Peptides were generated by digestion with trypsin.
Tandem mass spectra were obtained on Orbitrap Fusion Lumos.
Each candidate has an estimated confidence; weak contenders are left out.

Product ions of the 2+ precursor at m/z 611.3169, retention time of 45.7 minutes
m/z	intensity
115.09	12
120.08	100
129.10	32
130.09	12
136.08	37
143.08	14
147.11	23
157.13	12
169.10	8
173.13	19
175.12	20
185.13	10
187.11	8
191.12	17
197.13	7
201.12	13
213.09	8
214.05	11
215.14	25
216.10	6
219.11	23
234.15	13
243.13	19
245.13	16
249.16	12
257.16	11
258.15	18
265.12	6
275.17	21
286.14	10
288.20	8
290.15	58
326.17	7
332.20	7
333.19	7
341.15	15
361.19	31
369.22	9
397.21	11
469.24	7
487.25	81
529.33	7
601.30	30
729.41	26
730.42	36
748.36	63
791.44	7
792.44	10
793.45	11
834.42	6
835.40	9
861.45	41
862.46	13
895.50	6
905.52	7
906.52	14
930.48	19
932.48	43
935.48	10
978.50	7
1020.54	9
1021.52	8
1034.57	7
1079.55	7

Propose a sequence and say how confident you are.
AAFAIFNPDQK
Probability: 0.99

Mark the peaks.
  115.09 a2
  120.08 imm. F
  129.10 y1-18
  130.09 y1-17
  143.08 b2
  147.11 y1
  157.13 AI-28 internal
  185.13 AI internal
  191.12 AF-28 internal
  213.09 PD internal
  219.11 AF internal
  257.16 y2-18
  258.15 y2-17
  275.17 y2
  290.15 b3
  332.20 FAI internal
  333.19 a4
  341.15 PDQ internal
  361.19 b4
  469.24 y4-18
  487.25 y4
  601.30 y5
  748.36 y6
  861.45 y7
  932.48 y8
  1079.55 y9